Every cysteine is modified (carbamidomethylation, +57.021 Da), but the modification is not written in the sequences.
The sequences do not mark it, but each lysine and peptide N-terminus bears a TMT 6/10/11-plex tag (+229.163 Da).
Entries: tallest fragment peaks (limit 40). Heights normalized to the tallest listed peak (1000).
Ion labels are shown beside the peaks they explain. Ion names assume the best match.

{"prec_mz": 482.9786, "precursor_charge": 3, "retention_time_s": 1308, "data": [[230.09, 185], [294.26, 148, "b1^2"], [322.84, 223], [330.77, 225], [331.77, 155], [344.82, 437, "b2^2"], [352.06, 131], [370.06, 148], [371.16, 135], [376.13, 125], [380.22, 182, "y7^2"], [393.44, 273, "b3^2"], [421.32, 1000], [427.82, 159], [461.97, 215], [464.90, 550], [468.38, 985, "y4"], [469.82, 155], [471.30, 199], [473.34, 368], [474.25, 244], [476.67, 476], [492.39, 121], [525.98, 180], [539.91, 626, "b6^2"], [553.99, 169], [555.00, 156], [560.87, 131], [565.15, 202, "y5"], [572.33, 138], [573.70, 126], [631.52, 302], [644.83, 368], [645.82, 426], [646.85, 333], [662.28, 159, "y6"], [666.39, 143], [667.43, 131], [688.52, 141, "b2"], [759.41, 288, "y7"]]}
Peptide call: KTPPPVPPR
Confidence: very strong
Chemical formula: C62[13C]8H117N15[15N]2O15; Backbone bonds with an ion: 6 of 8; Precursor neutral mass: 1445.914 Da; Residues whose order the peaks leave open: P7-R9

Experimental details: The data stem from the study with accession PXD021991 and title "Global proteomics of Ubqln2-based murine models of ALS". The study's record names Homo sapiens and Mus musculus. Recorded for this sample: material: hippocampus; tmt channels: Ubqln2 knockout and wild type littermates mixed; method: TMT10-plex SPS-MS3, Orbitrap Fusion; fraction: 2. The protein sample was treated with trypsin for digestion. MS2 fragmentation method: CID. Fragment m/z values are accurate only to about 0.5.